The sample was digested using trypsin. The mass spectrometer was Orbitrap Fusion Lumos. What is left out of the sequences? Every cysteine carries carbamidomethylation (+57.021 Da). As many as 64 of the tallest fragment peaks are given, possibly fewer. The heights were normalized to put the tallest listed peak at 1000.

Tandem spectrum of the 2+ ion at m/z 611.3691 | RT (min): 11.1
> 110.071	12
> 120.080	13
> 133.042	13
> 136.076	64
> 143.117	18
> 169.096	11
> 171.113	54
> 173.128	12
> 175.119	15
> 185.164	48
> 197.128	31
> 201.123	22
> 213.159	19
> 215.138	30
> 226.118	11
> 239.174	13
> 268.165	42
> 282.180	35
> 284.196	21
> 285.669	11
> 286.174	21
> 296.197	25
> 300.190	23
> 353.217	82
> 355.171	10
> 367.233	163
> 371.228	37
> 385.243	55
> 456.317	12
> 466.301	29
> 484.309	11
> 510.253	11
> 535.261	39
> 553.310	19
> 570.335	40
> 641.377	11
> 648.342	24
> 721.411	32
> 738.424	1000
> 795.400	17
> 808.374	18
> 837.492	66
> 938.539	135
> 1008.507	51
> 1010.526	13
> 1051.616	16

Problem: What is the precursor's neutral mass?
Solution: It comes to 1220.724 Da, via (m/z − 1.00728) × 2.

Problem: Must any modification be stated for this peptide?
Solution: No.

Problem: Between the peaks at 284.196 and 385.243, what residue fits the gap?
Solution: The interval measures 101.047 and matches threonine (T), residue mass 101.048.

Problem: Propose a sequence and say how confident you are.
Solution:
1) VAITVPAPQLGR	very strong, 99%

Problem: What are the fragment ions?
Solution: 143.12 [a2]; 169.10 [int. PA]; 171.11 [b2]; 173.13 [int. TV-CO]; 175.12 [y1]; 197.13 [int. VP]; 201.12 [int. TV]; 215.14 [int. IT]; 226.12 [int. PQ]; 268.17 [int. VPA]; 284.20 [b3]; 286.17 [int. AIT]; 367.23 [b4-H2O]; 385.24 [b4]; 456.32 [a5]; 466.30 [b5-H2O]; 484.31 [b5]; 553.31 [y5-NH3]; 570.34 [y5]; 641.38 [y6]; 738.42 [y7]; 837.49 [y8]; 938.54 [y9]; 1051.62 [y10]

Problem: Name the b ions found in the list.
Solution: b2, b3, b4 and b5.